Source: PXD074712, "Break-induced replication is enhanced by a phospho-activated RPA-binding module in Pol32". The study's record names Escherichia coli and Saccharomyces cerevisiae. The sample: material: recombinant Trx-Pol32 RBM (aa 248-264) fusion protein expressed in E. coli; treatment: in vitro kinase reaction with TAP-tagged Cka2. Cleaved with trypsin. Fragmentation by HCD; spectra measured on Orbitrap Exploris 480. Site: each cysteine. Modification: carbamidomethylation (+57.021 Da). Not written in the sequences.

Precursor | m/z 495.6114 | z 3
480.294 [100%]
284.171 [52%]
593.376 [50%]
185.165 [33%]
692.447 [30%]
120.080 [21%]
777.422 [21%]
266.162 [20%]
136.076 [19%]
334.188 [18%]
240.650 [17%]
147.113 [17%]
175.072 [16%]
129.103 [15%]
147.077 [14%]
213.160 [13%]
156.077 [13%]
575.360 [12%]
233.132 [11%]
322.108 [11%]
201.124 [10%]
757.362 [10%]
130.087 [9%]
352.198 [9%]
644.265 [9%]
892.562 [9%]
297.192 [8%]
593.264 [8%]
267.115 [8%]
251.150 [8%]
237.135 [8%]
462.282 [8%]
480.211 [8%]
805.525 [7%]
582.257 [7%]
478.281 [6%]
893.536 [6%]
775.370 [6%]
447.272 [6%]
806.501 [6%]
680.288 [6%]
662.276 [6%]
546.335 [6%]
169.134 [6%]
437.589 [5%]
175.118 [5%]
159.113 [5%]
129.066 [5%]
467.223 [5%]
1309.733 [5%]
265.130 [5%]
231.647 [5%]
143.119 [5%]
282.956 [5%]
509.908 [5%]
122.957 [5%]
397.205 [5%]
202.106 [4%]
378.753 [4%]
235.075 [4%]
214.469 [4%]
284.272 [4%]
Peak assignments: y1 at 147.113, y2 at 284.171, y4 at 480.294, y4 2+ at 240.650, y5 at 593.376, y5 2+ at 297.192, y6 at 692.447, y7 at 805.525, y8 at 892.562, y12 3+ at 437.589, b2 at 175.072, b3 at 322.108, b6 at 593.264, b7 at 680.288, y1-H2O at 129.103, y1-NH3 at 130.087, y2-H2O at 266.162, y4-H2O at 462.282, b7-H2O at 662.276, b8-H2O at 775.370, a2 at 147.077, int(LV-CO) at 185.165, int(SL) at 201.124, int(LV) at 213.160, int(SM[Oxidation]) at 235.075, int(VH) at 237.135, int(PVH) at 334.188, int(LPVH) at 447.272
Rank 1: SSM[Oxidation]LGTSLVLPVHK
Assignment confidence: 99%
Other candidates: nothing close
Chemical formula: C65H113N17O20S
Theoretical neutral mass: 1483.8069 Da
Mass error: +3.7 ppm
Neutral mass: 1483.812 Da
Residues the ladder does not order: L4-T6, P11-V12